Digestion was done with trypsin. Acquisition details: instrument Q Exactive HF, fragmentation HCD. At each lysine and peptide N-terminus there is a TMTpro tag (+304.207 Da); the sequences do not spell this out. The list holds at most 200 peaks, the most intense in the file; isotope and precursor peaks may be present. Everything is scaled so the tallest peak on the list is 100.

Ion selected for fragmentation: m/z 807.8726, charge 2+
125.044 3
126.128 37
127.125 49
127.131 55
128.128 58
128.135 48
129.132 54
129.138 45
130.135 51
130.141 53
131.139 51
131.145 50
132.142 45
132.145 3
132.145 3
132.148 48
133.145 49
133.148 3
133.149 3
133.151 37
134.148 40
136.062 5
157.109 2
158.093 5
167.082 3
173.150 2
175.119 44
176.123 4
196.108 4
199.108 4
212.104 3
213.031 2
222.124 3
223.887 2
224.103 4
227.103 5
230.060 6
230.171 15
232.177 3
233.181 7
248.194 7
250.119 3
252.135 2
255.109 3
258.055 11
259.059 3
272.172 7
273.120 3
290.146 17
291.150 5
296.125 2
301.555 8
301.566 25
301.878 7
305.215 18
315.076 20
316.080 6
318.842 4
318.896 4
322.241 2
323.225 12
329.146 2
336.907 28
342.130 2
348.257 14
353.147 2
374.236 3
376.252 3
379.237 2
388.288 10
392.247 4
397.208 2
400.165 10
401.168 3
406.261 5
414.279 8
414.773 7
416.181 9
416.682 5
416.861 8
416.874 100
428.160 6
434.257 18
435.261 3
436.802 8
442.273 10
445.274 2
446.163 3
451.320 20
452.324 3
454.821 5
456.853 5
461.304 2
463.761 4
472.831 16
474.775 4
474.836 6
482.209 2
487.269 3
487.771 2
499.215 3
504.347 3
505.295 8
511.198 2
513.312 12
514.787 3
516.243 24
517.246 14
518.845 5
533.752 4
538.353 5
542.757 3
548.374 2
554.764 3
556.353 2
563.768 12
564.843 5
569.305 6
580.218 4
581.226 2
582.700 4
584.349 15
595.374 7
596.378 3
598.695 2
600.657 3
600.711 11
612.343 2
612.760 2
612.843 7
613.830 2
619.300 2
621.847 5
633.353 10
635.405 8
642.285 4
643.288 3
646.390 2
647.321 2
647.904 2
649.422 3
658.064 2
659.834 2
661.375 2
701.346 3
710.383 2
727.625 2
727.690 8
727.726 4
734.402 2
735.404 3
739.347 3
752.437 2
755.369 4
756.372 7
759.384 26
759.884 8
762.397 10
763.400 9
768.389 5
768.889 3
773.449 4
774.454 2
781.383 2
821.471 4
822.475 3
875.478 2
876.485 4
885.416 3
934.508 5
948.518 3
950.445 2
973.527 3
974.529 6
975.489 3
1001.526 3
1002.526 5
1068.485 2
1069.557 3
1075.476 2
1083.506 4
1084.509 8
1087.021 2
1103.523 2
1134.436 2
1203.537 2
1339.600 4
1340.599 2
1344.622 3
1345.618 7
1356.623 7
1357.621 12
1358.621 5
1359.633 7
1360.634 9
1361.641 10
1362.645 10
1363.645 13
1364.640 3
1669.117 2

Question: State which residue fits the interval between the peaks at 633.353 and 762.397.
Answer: The gap is 129.044, which matches glutamate (E), residue mass 129.043.

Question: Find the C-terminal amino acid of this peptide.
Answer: Residue: arginine (R).

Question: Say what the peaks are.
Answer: {"175.12": "y1 +R", "290.15": "y2 +D", "516.24": "y4 +PE", "434.26": "b1 +E", "505.30": "b2 +A", "633.35": "b3 +Q", "762.40": "b4 +E", "875.48": "b5 +L", "157.11": "y1-18", "158.09": "y1-17", "273.12": "y2-17", "499.22": "y4-17", "642.29": "y6-98", "755.37": "y7-98", "1083.51": "y10-98", "1001.53": "b7-98", "406.26": "a1", "734.40": "a4", "305.22": "tag ion", "126.13": "tag reporter", "127.13": "tag reporter", "127.13": "tag reporter", "128.13": "tag reporter", "128.14": "tag reporter", "129.13": "tag reporter", "129.14": "tag reporter", "130.14": "tag reporter", "130.14": "tag reporter", "131.14": "tag reporter", "131.15": "tag reporter", "132.14": "tag reporter", "132.15": "tag reporter", "132.15": "tag reporter", "132.15": "tag reporter", "133.15": "tag reporter", "133.15": "tag reporter", "133.15": "tag reporter", "133.15": "tag reporter", "134.15": "tag reporter", "176.12": "y1 13C", "291.15": "y2 13C", "435.26": "b1 13C", "517.25": "y4 13C", "643.29": "y6-98 13C", "763.40": "b4 13C"}

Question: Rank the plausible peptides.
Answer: EAQELGS(ph)PEDR
Certainty: 99%
Not ruled out: none

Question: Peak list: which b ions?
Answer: b1, b2, b3, b4 and b5.